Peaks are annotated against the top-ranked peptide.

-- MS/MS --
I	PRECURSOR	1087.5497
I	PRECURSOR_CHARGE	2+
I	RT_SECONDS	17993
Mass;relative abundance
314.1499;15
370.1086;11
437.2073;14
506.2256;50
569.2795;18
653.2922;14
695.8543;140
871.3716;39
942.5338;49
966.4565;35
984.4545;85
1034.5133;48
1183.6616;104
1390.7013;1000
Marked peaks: 437.2073 (b4); 506.2256 (b5-H2O); 653.2922 (b6-H2O); 695.8543 (y13²⁺); 871.3716 (y8); 966.4565 (y9-H2O); 984.4545 (y9); 1390.7013 (y13)
Candidates:
* [-17.0265]-QDIPSFLPPLVLSC[+57.0215]TSSSSR [60%]

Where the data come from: Species in the dataset: Homo sapiens and Toxoplasma gondii RH. Cleavage enzyme: trypsin. Analysis was carried out on Q Exactive HF.